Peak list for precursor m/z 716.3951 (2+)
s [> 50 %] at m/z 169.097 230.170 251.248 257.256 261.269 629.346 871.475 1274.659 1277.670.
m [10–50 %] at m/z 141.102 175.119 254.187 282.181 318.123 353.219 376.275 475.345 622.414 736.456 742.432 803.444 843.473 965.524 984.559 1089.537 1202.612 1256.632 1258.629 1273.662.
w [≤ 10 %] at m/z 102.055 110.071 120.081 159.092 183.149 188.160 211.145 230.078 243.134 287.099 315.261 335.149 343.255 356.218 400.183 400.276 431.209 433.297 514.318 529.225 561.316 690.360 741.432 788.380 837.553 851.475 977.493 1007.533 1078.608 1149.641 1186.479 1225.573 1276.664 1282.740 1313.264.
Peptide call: [+229.1629]-LGNDIELIC[+57.0215]R, 99%
PTMs: a TMT 6/10/11-plex tag on the N-terminus and carbamidomethylation on C9
Formula: C58[13C]4H107N16[15N]O19S
Mass error: +0.1 ppm
Share of listed intensity explained: 33%
Source protein: Eukaryotic translation initiation factor 3 subunit D (MGAL_10B036759, A0A8B6EC57)
Organism: Mytilus galloprovincialis
Precursor neutral mass: 1430.776 Da
Order not shown by the fragments: none
Peak annotations:
mz,ion
871.48,b6
230.17,tag ion
629.35,b4
803.44,y6
1089.54,y9
175.12,y1
843.47,a6
984.56,b7
742.43,b5
318.12,y2-NH3
561.32,y4
343.26,b1
315.26,a1
400.28,b2
335.15,y2
514.32,b3
287.10,internal-GND
102.06,imm E
400.18,internal-GNDI
690.36,y5
431.21,y3-NH3
356.22,internal-IEL

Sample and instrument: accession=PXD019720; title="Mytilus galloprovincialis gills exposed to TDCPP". The sample material stems from Mytilus galloprovincialis. Proteins were proteolysed with trypsin. Spectra from LTQ Orbitrap Elite.